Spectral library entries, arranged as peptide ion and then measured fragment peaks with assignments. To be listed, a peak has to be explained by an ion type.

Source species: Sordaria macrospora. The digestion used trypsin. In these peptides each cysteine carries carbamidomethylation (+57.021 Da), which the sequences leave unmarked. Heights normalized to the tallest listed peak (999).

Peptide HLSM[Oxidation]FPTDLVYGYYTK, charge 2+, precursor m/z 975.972
Ion at 251.150, int. 999 b2
Ion at 223.156, int. 590 a2
Ion at 1319.646, int. 480 y11
Ion at 794.373, int. 293 y6
Ion at 632.292, int. 212 b5
Ion at 248.160, int. 202 y2
Ion at 631.310, int. 185 y5
Ion at 411.222, int. 145 y3
Ion at 147.113, int. 111 y1
Ion at 1006.511, int. 98 y8
Ion at 893.437, int. 95 y7
Ion at 1377.636, int. 80 b12
Ion at 1157.571, int. 79 b10
Ion at 604.288, int. 77 a5
Ion at 338.182, int. 72 b3
Ion at 485.215, int. 71 b4
Ion at 568.290, int. 69 b5-CH4SO
Confidence: very high, 99%

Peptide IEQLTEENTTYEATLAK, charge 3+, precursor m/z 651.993
Ion at 795.424, int. 999 y7
Ion at 632.363, int. 552 y6
Ion at 215.139, int. 516 a2
Ion at 371.194, int. 493 b3
Ion at 243.133, int. 386 b2
Ion at 136.073, int. 381 immonium Y
Ion at 503.318, int. 359 y5
Ion at 896.463, int. 260 y8
Ion at 218.149, int. 140 y2
Ion at 147.113, int. 136 y1
Ion at 432.283, int. 125 y4
Confidence: very high, 99%

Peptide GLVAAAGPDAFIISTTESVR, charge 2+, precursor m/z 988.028
Ion at 1435.741, int. 999 y13
Ion at 1492.773, int. 692 y14
Ion at 892.475, int. 660 y8
Ion at 779.390, int. 563 y7
Ion at 1005.557, int. 436 y9
Ion at 270.181, int. 337 b3
Ion at 1223.663, int. 315 y11
Ion at 1563.814, int. 312 y15
Ion at 412.255, int. 291 b5
Ion at 313.187, int. 275 internal VAAA
Ion at 1152.634, int. 250 y10
Ion at 341.218, int. 206 b4
Ion at 171.112, int. 184 b2
Ion at 175.119, int. 150 y1
Confidence: very high, 99%